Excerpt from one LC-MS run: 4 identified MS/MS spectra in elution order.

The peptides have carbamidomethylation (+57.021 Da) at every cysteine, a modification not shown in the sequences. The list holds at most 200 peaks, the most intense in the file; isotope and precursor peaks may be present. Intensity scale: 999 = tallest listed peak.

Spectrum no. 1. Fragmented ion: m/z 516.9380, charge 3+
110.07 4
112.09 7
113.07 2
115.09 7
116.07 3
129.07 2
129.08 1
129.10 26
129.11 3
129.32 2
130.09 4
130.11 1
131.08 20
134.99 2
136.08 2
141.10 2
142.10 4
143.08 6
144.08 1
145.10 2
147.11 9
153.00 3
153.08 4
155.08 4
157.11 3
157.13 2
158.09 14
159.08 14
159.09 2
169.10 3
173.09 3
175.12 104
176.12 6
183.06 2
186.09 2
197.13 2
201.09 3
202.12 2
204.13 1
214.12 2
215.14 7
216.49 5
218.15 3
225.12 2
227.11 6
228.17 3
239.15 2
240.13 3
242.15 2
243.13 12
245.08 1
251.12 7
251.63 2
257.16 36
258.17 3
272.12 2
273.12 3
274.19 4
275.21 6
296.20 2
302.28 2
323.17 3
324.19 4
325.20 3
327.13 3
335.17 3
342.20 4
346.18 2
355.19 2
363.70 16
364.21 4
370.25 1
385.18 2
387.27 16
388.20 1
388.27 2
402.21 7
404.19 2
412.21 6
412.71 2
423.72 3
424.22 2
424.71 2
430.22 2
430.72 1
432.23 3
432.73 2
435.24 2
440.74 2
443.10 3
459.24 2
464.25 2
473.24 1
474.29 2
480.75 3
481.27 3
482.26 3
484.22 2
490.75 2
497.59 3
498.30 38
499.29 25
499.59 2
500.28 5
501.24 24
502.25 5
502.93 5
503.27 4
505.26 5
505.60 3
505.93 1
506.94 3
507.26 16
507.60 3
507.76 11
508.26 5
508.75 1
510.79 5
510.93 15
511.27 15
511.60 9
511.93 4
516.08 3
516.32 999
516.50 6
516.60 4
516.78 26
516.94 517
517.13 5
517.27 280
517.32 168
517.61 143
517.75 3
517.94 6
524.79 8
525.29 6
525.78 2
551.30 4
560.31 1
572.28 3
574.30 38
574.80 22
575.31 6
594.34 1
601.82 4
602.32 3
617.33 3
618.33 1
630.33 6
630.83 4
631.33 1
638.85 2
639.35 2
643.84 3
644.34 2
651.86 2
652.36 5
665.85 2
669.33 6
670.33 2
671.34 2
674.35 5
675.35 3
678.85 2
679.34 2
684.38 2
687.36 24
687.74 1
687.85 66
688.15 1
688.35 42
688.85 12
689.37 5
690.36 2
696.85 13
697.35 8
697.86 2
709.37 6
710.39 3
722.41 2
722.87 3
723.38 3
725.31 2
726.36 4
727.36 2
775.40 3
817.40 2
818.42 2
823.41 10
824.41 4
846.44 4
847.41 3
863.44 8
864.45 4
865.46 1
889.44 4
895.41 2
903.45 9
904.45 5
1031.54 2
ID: SASRPARPGPAPGGDR (prob. 99%)
Cleavages seen: 13 of 15
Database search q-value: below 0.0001
Fragment matches:
ion	m/z
parent+++	516.94
parent+++ isotope	517.27
parent+++ 2nd isotope	517.61
y1	175.12
b15++	687.85
b15++ isotope	688.35
y12++	574.30
y14-NH3++	687.36
y5	501.24
y12++ isotope	574.80
a2	131.08
b7++	363.70
parent-NH3+++	511.27
parent-H2O+++	510.93
b2	159.08
y1-NH3	158.09
b15++ 2nd isotope	688.85
y9	823.41
parent-NH3+++ isotope	511.60
b9-NH3	863.44
b11++	524.79
b4	402.21
imm. R-NH3	112.09
y5++	251.12
y12++ 2nd isotope	575.31
b11++ isotope	525.29
y1 isotope	176.12
b7-NH3	709.37
y9++	412.21
parent+++ 3rd isotope	517.94
b14++	630.33
y7	669.33
y13++	652.36
b9-NH3 isotope	864.45
y9 isotope	824.41
y8	726.36
b13++	601.82
PG internal	155.08
b14++ isotope	630.83
b7++ isotope	364.21
parent-NH3+++ 2nd isotope	511.93
y1-H2O	157.11
y13-NH3++	643.84
y15-NH3++	722.87
PA internal	169.10
y7++	335.17
PGGD internal	327.13
y6	572.28
RPA internal	325.20
b9-NH3++	432.23
b10-NH3++	480.75
PGPA internal	323.17
imm. R	129.11
y2-NH3	273.12
b13++ isotope	602.32
y11++	525.78
y13-NH3++ isotope	644.34
y5-NH3	484.22
b15-H2O++	678.85
b15-NH3++	679.34
y14+++	464.25
b11-NH3	1031.54
b7-NH3++	355.19
y5++ isotope	251.63
PA-CO internal	141.10
b9++	440.74
y9++ isotope	412.71
y13+++	435.24
b4-NH3	385.18
y8 isotope	727.36
y4	404.19
b14++ 2nd isotope	631.33

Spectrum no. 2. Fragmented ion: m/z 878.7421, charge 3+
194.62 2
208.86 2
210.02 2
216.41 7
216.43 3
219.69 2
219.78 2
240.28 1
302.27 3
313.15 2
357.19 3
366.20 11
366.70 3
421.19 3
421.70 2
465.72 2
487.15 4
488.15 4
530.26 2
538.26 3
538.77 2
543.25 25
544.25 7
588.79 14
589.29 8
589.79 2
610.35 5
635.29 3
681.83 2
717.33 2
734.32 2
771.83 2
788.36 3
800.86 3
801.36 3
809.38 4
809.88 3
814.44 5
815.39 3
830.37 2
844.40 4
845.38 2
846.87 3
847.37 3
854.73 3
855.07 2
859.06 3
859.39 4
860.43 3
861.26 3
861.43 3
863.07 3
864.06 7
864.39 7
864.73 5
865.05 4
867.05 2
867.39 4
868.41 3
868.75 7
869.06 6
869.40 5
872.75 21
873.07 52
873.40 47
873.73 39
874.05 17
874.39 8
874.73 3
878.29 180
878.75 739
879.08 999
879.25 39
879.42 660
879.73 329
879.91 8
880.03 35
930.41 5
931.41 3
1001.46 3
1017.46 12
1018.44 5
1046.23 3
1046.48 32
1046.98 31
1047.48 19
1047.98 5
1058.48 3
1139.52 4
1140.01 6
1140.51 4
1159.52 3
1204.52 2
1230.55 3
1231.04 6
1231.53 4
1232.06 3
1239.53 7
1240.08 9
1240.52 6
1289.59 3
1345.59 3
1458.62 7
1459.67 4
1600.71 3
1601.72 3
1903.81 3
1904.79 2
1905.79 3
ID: RAEADSASAASPSAGETGSAENQASRR (prob. 90%)
Cleavages seen: 13 of 26
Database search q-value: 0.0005
Fragment matches:
ion	m/z
parent+++ isotope	879.08
parent+++	878.75
parent+++ 2nd isotope	879.42
parent-NH3+++	873.07
parent-NH3+++ isotope	873.40
parent-NH3+++ 2nd isotope	873.73
y22++	1046.48
y22++ isotope	1046.98
b5	543.25
parent-H2O+++	872.75
y22++ 2nd isotope	1047.48
y11++	588.79
b11	1017.46
y6++	366.20
y11++ isotope	589.29
b16	1458.62
b5 isotope	544.25
y26++	1239.53
y26-NH3++	1231.04
y22++ 3rd isotope	1047.98
y24++	1139.52
y16++	809.38
y26-NH3++ isotope	1231.53
b21	1903.81
b26++	1230.55
b3	357.19
y16-NH3	1600.71
y16++ isotope	809.88
y13-NH3	1345.59
b9-H2O++	421.19
y16-NH3++	800.86
y10-NH3	1058.48
y11-NH3	1159.52
y16-NH3++ isotope	801.36
y9-NH3	1001.46
b8	788.36
y10++	538.26
y16-NH3 isotope	1601.72
y6++ isotope	366.70
y7	860.43
y11++ 2nd isotope	589.79
y14++	717.33
y13++	681.83
PSAG internal	313.15
y10++ isotope	538.77
b10++	465.72
b9-H2O++ isotope	421.70
b17-NH3++	771.83

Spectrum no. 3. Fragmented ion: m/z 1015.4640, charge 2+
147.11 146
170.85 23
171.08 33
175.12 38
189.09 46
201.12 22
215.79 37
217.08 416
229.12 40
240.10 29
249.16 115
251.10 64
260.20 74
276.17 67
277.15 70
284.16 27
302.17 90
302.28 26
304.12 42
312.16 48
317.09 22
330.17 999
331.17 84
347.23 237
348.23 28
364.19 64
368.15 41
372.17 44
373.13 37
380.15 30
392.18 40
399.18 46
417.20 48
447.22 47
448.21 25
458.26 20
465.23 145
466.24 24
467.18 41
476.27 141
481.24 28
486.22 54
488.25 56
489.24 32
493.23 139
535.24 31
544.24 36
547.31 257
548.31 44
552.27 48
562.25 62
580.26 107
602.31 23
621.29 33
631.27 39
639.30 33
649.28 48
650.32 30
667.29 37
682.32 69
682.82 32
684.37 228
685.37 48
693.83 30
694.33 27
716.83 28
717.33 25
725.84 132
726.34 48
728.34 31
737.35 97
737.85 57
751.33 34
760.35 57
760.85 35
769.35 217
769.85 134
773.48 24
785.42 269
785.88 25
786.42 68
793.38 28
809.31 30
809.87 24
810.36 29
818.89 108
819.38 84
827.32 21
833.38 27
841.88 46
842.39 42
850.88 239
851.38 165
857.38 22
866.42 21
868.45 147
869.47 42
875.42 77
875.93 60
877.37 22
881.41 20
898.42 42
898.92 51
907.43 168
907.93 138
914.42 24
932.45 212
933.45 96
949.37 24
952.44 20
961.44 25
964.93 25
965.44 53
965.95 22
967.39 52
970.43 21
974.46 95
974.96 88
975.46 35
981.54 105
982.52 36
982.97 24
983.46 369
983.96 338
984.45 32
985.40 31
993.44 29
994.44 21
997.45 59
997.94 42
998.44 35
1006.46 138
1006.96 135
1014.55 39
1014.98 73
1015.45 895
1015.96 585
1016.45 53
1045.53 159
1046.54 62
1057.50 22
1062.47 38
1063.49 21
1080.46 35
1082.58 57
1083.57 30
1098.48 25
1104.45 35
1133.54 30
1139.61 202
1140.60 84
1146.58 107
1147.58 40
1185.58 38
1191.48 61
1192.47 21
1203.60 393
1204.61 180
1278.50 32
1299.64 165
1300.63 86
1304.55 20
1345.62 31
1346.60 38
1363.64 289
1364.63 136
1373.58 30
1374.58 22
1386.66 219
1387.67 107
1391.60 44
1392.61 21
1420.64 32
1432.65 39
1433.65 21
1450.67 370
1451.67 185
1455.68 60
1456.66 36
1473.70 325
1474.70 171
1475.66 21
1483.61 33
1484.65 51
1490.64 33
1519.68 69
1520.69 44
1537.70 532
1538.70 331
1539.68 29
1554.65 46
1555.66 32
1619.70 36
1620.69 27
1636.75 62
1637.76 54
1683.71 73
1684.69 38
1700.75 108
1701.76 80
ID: TDLYSSCGTLM(+15.99)THAESIK (prob. 99%)
Cleavages seen: 16 of 17
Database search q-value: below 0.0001
Fragment matches:
ion	m/z
b3	330.17
y14	1537.70
b2	217.08
y11	1203.60
y13	1450.67
parent-CH4SO++	983.46
parent-CH4SO++ isotope	983.96
y14 isotope	1538.70
y14-CH4SO	1473.70
y12	1363.64
y7	785.42
y5	547.31
y15++	850.88
y3	347.23
y6	684.37
y13-CH4SO	1386.66
y14++	769.35
y8	932.45
y11-CH4SO	1139.61
y13 isotope	1451.67
y11 isotope	1204.61
y14-CH4SO isotope	1474.70
y16++	907.43
y12-CH4SO	1299.64
y15++ isotope	851.38
y9	1045.53
y8-CH4SO	868.45
y1	147.11
a4	465.23
y4	476.27
b4	493.23
y16++ isotope	907.93
parent-H2O++	1006.46
y12 isotope	1364.63
parent-H2O++ isotope	1006.96
y14++ isotope	769.85
y13++	725.84
LY-CO internal	249.16
y15-CH4SO++	818.89
y15	1700.75
y10	1146.58
b5	580.26
y13-CH4SO isotope	1387.67
y9-CH4SO	981.54
y14-CH4SO++	737.35
y8 isotope	933.45
a3	302.17
y11-CH4SO isotope	1140.60
b3 isotope	331.17
y15-CH4SO++ isotope	819.38
y15 isotope	1701.76
y16-CH4SO++	875.42
y2	260.20
b15	1683.71
LY internal	277.15
y14-H2O	1519.68
y12++	682.32
y7 isotope	786.42
YS internal	251.10
LYS internal	364.19
y9 isotope	1046.54
b5-H2O	562.25
y16-CH4SO++ isotope	875.93
y14-CH4SO++ isotope	737.85
y10-CH4SO	1082.58
y14-H2O++	760.35
b9-H2O	967.39
y16-NH3++	898.92
y13++ isotope	726.34
a5	552.27
b3-H2O	312.16
b6-H2O	649.28
y6 isotope	685.37
y15-H2O++	841.88
a2	189.09
b14	1554.65
y14-H2O isotope	1520.69
y5 isotope	548.31
y16-H2O++	898.42
y15-H2O++ isotope	842.39
DLY internal	392.18
y10 isotope	1147.58
DL internal	229.12
y13-H2O	1432.65
y12-NH3	1346.60
b6	667.29
b15-CH4SO	1619.70
y14-H2O++ isotope	760.85
b10-H2O	1080.46
b13	1483.61
y12++ isotope	682.82
b14 isotope	1555.66
b9	985.40
y12-H2O	1345.62
y13-CH4SO++	693.83
b7-H2O	809.31
y13-H2O++	716.83
y3 isotope	348.23
y13-CH4SO++ isotope	694.33
y13-H2O++ isotope	717.33
b10	1098.48
a4 isotope	466.24
SI internal	201.12
y13-H2O isotope	1433.65
b7	827.32
y4-H2O	458.26

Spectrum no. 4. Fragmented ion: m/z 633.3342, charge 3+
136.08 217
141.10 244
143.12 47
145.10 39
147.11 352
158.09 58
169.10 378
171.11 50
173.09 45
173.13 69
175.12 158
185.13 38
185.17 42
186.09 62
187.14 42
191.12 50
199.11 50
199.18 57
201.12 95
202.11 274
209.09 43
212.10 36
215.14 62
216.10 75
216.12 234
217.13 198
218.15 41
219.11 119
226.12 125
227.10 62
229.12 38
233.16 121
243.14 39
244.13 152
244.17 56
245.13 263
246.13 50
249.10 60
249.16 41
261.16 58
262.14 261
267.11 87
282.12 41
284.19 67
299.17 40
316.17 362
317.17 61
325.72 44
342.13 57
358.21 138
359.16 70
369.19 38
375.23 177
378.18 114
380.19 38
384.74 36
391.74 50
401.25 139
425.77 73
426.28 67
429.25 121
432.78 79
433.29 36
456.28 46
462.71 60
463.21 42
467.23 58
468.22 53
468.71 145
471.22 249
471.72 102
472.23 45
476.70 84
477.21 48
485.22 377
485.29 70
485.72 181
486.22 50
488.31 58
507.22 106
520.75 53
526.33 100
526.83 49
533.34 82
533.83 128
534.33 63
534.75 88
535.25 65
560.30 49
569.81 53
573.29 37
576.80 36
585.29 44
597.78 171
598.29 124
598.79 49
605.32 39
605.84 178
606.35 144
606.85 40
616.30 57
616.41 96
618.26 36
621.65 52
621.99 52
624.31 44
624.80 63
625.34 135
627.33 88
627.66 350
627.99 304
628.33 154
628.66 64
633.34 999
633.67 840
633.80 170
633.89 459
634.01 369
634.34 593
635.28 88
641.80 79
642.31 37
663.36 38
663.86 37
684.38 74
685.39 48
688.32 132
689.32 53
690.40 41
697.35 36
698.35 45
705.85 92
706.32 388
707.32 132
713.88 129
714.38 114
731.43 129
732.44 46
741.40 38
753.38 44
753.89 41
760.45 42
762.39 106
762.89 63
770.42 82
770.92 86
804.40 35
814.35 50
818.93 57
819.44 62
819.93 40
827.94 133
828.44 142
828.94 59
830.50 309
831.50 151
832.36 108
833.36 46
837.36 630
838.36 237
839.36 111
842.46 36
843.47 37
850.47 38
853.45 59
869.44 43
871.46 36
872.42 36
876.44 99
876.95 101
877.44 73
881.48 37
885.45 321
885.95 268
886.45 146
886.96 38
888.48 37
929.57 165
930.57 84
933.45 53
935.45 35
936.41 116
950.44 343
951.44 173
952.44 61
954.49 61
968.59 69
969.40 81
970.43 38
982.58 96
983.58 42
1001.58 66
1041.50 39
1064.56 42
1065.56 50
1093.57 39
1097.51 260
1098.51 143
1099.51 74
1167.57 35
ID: KDDLTDSGHVVDKILDK (prob. 99%)
Cleavages seen: 14 of 16
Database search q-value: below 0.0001
Fragment matches:
ion	m/z
parent+++	633.34
parent+++ isotope	633.67
parent+++ 3rd isotope	634.34
b9++	485.22
parent+++ 2nd isotope	634.01
y1	147.11
parent-NH3+++	627.66
y16++	885.45
y7	830.50
parent-NH3+++ isotope	627.99
y16++ isotope	885.95
y2	262.14
b9++ isotope	485.72
y11++	605.84
y3	375.23
y8	929.57
parent-NH3+++ 2nd isotope	628.33
b2	244.13
y7 isotope	831.50
y16++ 2nd isotope	886.45
y11++ isotope	606.35
y15++ isotope	828.44
y15++	827.94
b6	688.32
y13++	713.88
y6	731.43
b2-H2O	226.12
y13++ isotope	714.38
b14++	762.39
b16++ isotope	876.95
b16++	876.44
y5	616.41
b13++	705.85
b10++	534.75
parent-H2O+++	627.33
y14++ isotope	770.92
b9-NH3++	476.70
y8 isotope	930.57
y14++	770.42
b12++	641.80
b16++ 2nd isotope	877.44
b3	359.16
b10++ isotope	535.25
parent-NH3+++ 3rd isotope	628.66
b14++ isotope	762.89
b2-NH3	227.10
y15++ 2nd isotope	828.94
y4	488.31
b3-NH3	342.13
b15++	818.93
b6 isotope	689.32
b9++ 2nd isotope	486.22
b9-NH3++ isotope	477.21
y8-H2O++	456.28
y6 isotope	732.44
b14-H2O++	753.38
SGH internal	282.12
y11++ 2nd isotope	606.85
y12++	663.36
y16++ 3rd isotope	886.96
y12++ isotope	663.86
b5	573.29
b11	1167.57
Probably co-isolated: APFIMAQECAK/2 at m/z 633.31, with b2 169.10, y2 218.15, b3 316.17, y3 378.18, b4 429.25, y4 507.22, y6 706.32, y7 837.36, y8 950.44, y9 1097.51

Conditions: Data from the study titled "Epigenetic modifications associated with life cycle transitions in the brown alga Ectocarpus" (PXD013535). The sample was taken from Ectocarpus siliculosus. Protease for the digest: trypsin. Instrument: Q Exactive HF-X (fragmentation by HCD).